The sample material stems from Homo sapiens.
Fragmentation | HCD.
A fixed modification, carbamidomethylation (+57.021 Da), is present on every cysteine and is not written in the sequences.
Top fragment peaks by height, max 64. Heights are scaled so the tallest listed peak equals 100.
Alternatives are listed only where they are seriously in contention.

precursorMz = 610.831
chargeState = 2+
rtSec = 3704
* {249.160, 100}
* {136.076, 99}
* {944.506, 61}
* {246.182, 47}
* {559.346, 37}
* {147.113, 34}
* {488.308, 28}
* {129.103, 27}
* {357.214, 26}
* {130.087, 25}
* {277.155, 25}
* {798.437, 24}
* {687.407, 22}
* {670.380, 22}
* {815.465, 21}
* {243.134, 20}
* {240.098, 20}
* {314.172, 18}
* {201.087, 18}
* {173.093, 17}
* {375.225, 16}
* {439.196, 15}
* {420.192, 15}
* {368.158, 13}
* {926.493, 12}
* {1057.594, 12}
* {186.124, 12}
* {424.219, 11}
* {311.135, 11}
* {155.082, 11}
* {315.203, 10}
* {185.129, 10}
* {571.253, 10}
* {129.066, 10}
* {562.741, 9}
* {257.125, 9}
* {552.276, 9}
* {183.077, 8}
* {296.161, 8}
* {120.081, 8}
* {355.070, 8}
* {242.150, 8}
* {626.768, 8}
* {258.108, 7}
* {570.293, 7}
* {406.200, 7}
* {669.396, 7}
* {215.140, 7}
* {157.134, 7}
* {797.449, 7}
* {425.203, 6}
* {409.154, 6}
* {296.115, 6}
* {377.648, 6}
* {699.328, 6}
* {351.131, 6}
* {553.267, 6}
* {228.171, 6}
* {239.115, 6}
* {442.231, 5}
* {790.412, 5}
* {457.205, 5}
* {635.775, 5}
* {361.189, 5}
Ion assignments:
147.113  y1
246.182  y2
375.225  y3
488.308  y4
559.346  y5
687.407  y6
815.465  y7
944.506  y8
1057.594  y9
277.155  b2
406.200  b3
129.103  y1-H2O
130.087  y1-NH3
228.171  y2-H2O
357.214  y3-H2O
669.396  y6-H2O
670.380  y6-NH3
797.449  y7-H2O
798.437  y7-NH3
926.493  y8-H2O
249.160  a2
157.134  internal AL-CO
185.129  internal AL
215.140  internal LE-CO
240.098  internal EQ-H2O
243.134  internal LE
257.125  internal QQ
258.108  internal EQ
296.161  internal ALE-H2O
314.172  internal ALE
442.231  internal QALE
457.205  internal EQQA
136.076  imm. Y
Suggested sequence: YLEQQALEVK
Confidence: 0.99
Theoretical neutral mass: 1219.6449 Da
Protein's organism: Homo sapiens
Measured neutral mass: 1219.647 Da
Order not fixed by the main ion series: none